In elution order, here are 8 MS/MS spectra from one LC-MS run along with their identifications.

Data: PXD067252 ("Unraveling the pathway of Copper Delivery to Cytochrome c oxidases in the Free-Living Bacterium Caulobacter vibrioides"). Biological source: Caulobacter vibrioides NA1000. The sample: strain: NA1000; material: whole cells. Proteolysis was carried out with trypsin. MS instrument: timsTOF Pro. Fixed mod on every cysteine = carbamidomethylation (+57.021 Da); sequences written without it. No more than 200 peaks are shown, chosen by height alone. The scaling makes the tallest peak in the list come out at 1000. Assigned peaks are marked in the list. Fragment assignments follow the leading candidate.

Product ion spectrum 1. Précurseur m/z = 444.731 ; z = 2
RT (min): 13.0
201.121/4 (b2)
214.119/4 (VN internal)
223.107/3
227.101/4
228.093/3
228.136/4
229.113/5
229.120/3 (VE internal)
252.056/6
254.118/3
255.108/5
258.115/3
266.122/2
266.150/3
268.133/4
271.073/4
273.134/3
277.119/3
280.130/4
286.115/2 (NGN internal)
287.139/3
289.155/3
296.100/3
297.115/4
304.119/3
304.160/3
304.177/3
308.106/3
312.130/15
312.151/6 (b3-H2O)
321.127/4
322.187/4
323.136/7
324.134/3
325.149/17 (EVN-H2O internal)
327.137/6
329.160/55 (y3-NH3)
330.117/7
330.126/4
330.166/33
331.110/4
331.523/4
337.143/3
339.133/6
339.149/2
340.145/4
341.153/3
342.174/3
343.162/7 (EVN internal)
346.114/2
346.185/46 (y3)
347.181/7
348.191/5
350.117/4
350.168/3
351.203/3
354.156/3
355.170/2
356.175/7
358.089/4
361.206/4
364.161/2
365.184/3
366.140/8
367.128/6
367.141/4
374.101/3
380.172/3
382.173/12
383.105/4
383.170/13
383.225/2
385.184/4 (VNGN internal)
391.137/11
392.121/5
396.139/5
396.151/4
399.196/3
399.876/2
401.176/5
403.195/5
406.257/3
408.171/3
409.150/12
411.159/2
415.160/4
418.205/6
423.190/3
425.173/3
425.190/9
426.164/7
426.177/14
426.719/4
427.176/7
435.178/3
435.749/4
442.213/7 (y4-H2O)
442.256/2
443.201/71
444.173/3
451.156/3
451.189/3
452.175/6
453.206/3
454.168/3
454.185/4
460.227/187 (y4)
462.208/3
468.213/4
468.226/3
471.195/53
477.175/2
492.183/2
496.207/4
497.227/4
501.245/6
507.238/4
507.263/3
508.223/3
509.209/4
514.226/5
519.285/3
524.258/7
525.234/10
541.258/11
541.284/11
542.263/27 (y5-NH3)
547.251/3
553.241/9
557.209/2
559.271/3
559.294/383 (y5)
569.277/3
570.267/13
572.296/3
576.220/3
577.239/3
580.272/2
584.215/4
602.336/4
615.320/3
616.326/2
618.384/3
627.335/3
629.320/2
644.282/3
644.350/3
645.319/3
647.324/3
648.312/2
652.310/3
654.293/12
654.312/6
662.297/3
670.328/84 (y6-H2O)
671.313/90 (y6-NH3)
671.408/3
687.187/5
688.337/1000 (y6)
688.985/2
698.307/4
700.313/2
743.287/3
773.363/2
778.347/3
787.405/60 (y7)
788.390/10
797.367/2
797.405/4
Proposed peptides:
* TVEVNGNR [high]
Mods: none
Molecular formula: C35H61N13O14
Share of listed intensity explained: 71%
Measured neutral mass: 887.447 Da
Order taken from the database: G6-R8

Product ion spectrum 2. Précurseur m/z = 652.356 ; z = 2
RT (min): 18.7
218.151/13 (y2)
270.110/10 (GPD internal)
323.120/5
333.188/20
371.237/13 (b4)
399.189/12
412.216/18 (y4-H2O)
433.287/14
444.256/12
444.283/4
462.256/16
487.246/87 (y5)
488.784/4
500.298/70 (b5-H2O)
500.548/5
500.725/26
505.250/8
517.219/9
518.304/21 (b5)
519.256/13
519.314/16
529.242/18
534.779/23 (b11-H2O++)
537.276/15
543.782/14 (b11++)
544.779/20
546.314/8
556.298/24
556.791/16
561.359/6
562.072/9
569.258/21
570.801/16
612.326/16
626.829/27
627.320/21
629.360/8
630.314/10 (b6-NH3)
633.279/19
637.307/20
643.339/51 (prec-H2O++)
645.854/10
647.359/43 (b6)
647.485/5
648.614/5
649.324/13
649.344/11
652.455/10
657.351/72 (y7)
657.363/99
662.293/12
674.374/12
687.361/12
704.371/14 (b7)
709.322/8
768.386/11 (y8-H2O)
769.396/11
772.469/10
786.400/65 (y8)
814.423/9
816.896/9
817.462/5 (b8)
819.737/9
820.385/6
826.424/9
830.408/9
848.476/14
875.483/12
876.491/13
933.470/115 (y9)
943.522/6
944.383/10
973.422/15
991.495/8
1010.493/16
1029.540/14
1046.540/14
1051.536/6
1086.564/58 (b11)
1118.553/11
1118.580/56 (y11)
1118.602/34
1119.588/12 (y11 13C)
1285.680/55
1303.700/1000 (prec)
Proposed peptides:
* GKGKFEGLGPDAK [high]
Mods: none
Molecular formula: C58H94N16O18
Share of listed intensity explained: 66%
Measured neutral mass: 1302.697 Da
Order taken from the database: G1-K2, G3-K4, G9-D11, A12-K13

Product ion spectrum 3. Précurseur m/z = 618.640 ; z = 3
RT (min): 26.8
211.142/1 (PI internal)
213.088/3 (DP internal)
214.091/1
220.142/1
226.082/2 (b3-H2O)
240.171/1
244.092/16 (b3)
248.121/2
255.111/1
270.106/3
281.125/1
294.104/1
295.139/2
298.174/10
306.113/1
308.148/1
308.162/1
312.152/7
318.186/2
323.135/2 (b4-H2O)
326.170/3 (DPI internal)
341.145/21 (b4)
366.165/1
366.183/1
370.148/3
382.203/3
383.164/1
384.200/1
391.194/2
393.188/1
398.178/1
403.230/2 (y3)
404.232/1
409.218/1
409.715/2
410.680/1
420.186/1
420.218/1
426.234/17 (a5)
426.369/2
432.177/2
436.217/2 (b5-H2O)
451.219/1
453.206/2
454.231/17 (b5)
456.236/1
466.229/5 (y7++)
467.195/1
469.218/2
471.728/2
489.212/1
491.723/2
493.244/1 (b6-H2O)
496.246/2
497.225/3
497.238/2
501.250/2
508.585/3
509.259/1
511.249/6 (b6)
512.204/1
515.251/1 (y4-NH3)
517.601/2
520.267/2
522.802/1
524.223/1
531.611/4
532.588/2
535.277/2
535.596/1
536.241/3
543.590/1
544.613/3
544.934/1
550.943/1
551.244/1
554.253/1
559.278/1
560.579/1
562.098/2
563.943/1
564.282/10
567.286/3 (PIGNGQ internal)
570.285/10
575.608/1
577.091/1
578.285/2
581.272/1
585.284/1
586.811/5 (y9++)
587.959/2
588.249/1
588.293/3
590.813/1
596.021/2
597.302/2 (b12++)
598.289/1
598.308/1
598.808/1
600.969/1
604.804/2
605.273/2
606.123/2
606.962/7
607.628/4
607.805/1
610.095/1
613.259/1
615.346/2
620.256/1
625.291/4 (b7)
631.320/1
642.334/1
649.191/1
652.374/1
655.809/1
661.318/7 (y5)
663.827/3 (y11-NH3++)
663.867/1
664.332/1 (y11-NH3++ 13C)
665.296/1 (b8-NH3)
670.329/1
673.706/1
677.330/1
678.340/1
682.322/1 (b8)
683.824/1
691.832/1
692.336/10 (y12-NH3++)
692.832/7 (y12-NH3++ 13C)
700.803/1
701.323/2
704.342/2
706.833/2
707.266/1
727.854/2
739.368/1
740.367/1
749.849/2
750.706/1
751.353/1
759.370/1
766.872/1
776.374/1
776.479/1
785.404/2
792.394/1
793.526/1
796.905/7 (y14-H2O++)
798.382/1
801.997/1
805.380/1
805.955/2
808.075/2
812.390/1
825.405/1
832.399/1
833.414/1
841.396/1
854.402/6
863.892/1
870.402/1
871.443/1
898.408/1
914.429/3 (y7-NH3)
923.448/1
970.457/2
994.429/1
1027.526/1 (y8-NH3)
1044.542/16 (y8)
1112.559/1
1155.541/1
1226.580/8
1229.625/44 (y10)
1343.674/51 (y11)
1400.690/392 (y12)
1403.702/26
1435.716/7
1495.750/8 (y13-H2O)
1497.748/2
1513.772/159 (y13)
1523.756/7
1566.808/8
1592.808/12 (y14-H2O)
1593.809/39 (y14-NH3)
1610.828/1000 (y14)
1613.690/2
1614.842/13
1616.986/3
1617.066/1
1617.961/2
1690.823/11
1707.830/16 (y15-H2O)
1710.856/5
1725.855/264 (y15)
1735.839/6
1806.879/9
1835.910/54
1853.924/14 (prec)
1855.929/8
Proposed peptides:
* GADPIGNGQLNREELDR [fairly high]
Mods: none
Molecular formula: C75H124N26O29
Share of listed intensity explained: 84%
Measured neutral mass: 1852.898 Da
Order taken from the database: G1-A2, N11-R12, L15-R17

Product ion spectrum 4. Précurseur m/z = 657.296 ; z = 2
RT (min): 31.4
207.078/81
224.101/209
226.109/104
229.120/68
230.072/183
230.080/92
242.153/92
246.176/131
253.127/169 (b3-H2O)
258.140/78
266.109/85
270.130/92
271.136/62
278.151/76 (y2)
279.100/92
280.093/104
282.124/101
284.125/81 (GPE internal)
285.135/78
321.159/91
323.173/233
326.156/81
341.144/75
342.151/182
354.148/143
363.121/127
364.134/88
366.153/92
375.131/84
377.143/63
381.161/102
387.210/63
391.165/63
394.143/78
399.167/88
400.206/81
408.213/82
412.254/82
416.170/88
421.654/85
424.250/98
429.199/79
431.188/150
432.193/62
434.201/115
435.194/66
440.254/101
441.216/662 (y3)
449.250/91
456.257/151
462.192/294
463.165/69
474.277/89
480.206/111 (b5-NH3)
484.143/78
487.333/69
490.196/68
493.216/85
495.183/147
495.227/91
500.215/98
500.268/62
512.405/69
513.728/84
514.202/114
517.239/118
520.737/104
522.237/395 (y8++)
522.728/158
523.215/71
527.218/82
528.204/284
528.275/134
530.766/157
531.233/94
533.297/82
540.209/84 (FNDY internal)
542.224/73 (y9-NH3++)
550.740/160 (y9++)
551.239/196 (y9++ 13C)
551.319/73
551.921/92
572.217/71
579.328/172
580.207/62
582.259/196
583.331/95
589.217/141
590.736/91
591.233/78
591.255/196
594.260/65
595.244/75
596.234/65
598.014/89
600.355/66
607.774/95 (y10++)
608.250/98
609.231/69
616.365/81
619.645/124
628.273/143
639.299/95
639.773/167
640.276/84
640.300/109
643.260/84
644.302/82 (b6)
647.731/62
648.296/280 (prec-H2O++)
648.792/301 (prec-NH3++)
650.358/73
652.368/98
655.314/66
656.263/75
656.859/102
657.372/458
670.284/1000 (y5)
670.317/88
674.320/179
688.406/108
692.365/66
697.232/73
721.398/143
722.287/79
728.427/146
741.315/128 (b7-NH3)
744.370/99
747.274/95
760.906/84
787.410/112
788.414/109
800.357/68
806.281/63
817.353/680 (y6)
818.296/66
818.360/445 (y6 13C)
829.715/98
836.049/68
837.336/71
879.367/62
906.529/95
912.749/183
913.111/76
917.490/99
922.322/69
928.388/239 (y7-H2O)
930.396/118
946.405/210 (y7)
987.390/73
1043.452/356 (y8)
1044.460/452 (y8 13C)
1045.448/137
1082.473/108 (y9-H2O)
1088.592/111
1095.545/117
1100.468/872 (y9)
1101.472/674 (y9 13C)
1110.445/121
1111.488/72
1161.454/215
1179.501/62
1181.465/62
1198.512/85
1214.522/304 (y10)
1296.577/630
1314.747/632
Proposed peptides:
* VNGPEFNDYMK [high]
Mods: none
Molecular formula: C58H84N14O19S
Share of listed intensity explained: 34%
Measured neutral mass: 1312.577 Da
Order taken from the database: N7-D8, M10-K11

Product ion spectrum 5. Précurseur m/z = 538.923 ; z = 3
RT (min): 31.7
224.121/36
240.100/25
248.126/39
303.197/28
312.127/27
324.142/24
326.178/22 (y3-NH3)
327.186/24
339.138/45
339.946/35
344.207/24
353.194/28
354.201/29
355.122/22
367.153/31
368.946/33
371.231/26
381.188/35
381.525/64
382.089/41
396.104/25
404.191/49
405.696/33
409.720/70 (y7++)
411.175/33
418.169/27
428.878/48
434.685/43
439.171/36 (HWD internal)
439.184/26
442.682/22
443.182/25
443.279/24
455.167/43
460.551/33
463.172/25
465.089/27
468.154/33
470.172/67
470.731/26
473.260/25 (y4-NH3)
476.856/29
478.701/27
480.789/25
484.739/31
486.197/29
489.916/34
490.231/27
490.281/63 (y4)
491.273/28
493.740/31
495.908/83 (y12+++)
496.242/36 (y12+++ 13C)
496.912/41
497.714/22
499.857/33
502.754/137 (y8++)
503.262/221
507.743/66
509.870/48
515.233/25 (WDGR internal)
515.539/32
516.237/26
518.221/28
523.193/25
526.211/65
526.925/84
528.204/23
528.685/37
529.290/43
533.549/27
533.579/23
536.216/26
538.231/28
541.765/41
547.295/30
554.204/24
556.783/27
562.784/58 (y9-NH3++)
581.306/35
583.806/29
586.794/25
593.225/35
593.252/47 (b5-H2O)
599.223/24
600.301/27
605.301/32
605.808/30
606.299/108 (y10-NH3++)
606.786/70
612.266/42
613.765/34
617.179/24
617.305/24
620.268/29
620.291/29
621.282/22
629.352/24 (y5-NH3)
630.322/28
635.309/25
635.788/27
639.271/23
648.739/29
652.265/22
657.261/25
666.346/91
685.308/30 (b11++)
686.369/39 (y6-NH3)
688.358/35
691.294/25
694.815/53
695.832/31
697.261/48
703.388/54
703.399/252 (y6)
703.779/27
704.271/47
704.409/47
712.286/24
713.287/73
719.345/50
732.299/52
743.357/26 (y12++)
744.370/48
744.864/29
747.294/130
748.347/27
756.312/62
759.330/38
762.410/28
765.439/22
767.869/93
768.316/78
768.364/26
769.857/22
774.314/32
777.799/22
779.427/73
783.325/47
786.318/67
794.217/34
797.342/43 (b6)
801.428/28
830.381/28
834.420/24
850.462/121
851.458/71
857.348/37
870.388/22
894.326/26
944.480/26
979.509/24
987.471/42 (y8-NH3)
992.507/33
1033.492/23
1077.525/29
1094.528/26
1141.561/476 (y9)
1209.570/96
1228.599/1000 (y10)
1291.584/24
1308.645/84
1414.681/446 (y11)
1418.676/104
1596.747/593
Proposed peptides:
* EAWSHWDGRFPAR [high]
Mods: none
Molecular formula: C74H99N23O19
Share of listed intensity explained: 33%
Measured neutral mass: 1613.747 Da
Order taken from the database: G8-R9, F10-P11, A12-R13

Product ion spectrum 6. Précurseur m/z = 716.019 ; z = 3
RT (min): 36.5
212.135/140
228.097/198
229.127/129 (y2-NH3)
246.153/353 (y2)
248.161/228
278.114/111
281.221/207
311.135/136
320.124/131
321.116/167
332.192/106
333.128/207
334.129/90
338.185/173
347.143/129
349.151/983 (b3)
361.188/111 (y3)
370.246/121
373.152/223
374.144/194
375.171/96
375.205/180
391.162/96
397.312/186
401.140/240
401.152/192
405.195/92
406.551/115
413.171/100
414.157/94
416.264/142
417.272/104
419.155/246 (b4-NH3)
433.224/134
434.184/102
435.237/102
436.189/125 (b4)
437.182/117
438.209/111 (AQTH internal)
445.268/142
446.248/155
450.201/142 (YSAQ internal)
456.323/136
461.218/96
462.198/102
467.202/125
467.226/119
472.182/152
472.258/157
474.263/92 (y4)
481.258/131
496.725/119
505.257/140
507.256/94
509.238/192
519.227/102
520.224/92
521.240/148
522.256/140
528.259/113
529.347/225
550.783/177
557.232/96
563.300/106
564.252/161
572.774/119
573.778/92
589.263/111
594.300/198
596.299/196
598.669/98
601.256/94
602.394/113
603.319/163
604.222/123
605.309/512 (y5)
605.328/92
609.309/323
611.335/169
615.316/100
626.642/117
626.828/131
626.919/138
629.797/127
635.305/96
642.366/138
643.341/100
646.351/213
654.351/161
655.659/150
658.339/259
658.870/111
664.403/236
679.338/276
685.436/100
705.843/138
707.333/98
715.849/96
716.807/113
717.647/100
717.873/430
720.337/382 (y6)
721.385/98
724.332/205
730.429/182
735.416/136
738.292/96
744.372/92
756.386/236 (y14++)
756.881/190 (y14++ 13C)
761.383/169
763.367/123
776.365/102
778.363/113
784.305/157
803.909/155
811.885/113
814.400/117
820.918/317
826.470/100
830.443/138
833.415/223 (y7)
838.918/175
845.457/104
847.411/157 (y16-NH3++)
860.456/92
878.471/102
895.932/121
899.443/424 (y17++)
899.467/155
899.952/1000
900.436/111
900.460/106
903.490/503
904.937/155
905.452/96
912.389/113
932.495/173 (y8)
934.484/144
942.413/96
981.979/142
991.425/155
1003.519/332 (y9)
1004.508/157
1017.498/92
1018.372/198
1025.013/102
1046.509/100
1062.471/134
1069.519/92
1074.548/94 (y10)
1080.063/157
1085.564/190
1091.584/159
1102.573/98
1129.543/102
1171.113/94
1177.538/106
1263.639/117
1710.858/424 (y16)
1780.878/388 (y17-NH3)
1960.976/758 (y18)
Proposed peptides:
* ANYSAQAQTHAAVIDMLDAR [high]
Mods: none
Molecular formula: C90H144N28O31S
Share of listed intensity explained: 24%
Measured neutral mass: 2145.035 Da
Order taken from the database: A1-N2, A5-Q6, A7-H10, A19-R20

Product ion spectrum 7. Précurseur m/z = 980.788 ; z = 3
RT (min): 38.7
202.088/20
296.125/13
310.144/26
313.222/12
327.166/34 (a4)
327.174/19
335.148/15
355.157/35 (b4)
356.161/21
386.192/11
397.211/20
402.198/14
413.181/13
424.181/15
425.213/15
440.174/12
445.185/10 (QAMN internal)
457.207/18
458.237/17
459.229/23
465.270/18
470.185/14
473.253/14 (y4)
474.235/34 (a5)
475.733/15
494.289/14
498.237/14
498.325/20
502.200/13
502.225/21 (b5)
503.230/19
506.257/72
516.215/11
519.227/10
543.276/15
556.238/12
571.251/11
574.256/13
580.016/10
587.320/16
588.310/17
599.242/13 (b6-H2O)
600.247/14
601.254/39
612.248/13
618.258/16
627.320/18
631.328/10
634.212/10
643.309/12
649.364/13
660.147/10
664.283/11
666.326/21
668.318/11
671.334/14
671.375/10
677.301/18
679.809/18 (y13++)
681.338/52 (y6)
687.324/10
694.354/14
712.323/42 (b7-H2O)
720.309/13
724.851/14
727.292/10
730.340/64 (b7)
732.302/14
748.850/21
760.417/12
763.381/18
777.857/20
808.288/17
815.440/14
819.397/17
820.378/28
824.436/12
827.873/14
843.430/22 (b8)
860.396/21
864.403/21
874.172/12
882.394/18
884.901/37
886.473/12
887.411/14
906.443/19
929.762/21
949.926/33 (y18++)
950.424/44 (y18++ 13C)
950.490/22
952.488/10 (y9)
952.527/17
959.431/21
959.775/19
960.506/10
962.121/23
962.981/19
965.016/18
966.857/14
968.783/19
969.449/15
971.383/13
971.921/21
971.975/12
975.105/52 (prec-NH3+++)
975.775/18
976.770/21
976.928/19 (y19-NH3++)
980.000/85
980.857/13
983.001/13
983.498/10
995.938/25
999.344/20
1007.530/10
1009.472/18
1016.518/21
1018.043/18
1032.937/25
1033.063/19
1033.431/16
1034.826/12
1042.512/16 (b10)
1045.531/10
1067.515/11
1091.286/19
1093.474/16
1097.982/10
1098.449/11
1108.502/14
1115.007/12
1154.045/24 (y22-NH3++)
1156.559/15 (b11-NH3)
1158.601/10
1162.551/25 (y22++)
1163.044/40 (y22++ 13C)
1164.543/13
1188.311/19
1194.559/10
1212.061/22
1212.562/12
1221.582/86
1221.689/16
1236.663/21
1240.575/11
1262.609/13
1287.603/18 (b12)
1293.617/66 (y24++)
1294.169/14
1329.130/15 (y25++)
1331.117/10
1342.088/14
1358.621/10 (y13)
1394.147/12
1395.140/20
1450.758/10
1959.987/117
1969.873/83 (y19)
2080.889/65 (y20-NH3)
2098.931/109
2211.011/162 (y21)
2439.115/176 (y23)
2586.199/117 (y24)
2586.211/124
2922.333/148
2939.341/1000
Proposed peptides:
* GPEAFDLLQAMNTGHDGSM[Oxidation]GTLHANSPR [fairly high]
Mods: oxidation on M19
Molecular formula: C122H190N38O43S2
Share of listed intensity explained: 26%
Measured neutral mass: 2939.342 Da
Order taken from the database: G1-E3, M11-N12, T13-H15, D16-M19, G20-L22, H23-A24, N25-R28

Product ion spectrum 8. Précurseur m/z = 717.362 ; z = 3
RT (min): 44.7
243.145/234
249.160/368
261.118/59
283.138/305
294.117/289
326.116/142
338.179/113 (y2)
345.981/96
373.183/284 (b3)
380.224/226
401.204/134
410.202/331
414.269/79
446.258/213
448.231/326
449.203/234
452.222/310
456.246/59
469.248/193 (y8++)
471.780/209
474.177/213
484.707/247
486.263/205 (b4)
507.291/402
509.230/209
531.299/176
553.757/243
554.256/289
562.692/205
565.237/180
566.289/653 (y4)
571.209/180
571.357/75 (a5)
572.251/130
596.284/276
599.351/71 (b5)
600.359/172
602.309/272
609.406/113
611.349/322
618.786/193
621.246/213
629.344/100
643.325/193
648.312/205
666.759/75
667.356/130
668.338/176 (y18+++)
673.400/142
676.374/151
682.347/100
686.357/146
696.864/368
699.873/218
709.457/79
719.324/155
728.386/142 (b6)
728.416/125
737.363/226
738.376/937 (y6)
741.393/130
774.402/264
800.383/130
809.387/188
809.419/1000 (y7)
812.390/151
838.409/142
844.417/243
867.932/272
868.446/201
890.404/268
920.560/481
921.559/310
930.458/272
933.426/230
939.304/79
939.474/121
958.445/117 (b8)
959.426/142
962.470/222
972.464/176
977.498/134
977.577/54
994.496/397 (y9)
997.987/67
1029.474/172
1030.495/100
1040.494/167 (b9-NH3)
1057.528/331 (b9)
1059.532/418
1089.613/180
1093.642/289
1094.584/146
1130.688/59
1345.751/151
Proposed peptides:
* FPQILEDDVVGQAATDLYR [high]
Mods: none
Molecular formula: C96H148N24O32
Share of listed intensity explained: 23%
Measured neutral mass: 2149.064 Da
Order taken from the database: P2-Q3, A14-T15, D16-L17, Y18-R19